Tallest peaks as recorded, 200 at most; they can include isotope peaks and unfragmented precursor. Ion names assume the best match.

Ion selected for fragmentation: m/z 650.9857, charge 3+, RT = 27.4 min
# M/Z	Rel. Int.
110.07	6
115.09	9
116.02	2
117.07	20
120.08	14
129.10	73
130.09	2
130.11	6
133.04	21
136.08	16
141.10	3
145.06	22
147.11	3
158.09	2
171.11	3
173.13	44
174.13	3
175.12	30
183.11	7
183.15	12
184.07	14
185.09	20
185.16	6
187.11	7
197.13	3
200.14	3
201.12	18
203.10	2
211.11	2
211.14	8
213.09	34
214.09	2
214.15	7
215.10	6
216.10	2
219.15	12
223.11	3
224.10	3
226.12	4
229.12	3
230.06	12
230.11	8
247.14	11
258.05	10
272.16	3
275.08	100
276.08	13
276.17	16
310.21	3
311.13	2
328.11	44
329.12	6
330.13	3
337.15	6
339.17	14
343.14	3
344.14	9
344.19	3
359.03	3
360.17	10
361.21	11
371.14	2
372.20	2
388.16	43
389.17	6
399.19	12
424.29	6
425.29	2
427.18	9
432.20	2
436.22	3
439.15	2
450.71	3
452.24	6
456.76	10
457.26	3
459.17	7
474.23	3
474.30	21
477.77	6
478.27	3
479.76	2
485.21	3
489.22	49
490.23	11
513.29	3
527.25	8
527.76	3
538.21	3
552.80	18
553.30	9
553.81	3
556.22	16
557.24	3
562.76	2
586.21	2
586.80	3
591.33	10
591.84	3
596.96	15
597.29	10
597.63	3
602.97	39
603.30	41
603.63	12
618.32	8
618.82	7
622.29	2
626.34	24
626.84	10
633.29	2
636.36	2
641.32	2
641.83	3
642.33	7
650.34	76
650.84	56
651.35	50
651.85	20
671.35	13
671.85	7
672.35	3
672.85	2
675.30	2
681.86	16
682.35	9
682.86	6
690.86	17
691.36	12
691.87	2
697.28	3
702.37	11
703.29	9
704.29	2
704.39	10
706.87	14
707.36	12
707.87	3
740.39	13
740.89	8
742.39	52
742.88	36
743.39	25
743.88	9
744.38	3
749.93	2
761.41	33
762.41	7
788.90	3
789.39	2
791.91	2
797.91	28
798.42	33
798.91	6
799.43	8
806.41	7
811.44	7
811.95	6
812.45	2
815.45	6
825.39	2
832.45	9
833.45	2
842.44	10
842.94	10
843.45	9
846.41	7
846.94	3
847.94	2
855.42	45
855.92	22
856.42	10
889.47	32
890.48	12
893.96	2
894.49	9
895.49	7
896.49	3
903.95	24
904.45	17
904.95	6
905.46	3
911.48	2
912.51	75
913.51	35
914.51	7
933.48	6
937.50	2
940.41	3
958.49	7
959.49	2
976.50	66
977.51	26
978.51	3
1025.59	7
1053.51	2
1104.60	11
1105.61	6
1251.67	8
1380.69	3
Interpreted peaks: a2 (117.07), immonium F (120.08), b2 (145.06), y1-NH3 (158.09), y1 (175.12), internal-SGA (216.10), b3-H2O (224.10), internal-AGT (230.11), internal-PDD (328.11), internal-PDD M+1 (329.12), internal-DDV (330.13), internal-DVE (344.14), y3 (361.21), y7-H2O++ (372.20), internal-PDDV (427.18), internal-DDVE (459.17), y4 (474.30), y10-H2O++ (479.76), y11++ (552.80), y11++ M+1 (553.30), y11++ M+2 (553.81), internal-PDDVE (556.22), y17+++ (602.97), y17+++ M+1 (603.30), y17+++ M+2 (603.63), y12++ (626.34), y12++ M+1 (626.84), y13-H2O++ (681.86), y13-H2O++ M+1 (682.35), y13-H2O++ M+2 (682.86), y13++ (690.86), y13++ M+1 (691.36), y13++ M+2 (691.87), internal-PDDVEF (703.29), internal-PDDVEF M+1 (704.29), y6 (704.39), y14++ (740.39), y14++ M+1 (740.89), y7 (761.41), y7 M+1 (762.41), y15-H2O++ (788.90), y15-H2O++ M+1 (789.39), y15++ (797.91), y8 (832.45), y8 M+1 (833.45), y16-H2O++ (846.41), y16++ (855.42), y16++ M+1 (855.92), y16++ M+2 (856.42), y9 (889.47), y9 M+1 (890.48), y17++ (903.95), y17++ M+1 (904.45), y17++ M+2 (904.95), y17++ M+3 (905.46), y10-H2O (958.49), y10 (976.50), y10 M+1 (977.51), y10 M+2 (978.51), y11 (1104.60), y11 M+1 (1105.61), y12 (1251.67)
Potential peptides:
1. GSPDDVEFKSGAGTELSVR 99%
Molecular formula: C82H131N23O32 | Monoisotopic mass: 1949.9330 Da | Mass error: +1.1 ppm | Cleavages seen: 15 of 18 | Observed mass: 1949.935 Da | Order taken from the database: G1-S2, T14-E15, S17-V18

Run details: Organism(s): Homo sapiens. The sample: material: urine; clinical group: healthy; extract: protein fraction (ultrafiltration retentate, digested); fraction: fraction 6; method: LC-MS/MS, Q Exactive. Fragmentation used: HCD.